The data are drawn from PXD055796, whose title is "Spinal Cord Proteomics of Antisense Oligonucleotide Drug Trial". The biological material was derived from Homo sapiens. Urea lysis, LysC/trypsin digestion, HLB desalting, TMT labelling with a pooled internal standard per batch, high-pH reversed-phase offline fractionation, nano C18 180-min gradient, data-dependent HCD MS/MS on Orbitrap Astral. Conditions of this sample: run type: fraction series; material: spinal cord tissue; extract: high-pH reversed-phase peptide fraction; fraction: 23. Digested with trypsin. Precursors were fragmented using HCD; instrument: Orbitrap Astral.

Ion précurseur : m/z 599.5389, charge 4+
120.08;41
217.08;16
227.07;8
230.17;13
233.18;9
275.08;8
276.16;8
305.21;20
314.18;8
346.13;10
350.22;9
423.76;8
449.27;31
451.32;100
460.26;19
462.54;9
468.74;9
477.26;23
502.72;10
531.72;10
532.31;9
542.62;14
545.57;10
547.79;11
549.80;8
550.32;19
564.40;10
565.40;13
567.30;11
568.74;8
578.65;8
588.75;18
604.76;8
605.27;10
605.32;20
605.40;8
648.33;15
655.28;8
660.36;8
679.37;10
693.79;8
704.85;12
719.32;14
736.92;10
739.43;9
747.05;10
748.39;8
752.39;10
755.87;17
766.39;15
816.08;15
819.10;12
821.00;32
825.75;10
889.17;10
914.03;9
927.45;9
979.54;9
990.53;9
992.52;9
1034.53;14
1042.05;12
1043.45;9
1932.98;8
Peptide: (tmtpro)-GSTESC(cam)NTTTEDEDLK(tmtpro)
ID confidence: 90%
Could also be: n/a
Modified residues: a TMTpro tag on the N-terminus, carbamidomethylation on C6 and a TMTpro tag on K16 | Elemental formula: C84[13C]14H161N21[15N]4O41S | Theoretical neutral mass: 2394.1354 Da | Error: -3.7 ppm | Share of listed intensity explained: 28% | Source protein: Calcium/calmodulin-dependent protein kinase type II subunit gamma (CAMK2G, Q13555) | Order not fixed by the main ion series: G1-S2, C6-D14
Matched peaks:
305.21  whole tag
346.13  internal TED
449.27  b2
451.32  y1
532.31  b3-H2O
550.32  b3
564.40  y2
679.37  b4
748.39  b5-H2O
766.39  b5
1034.53  y6-H2O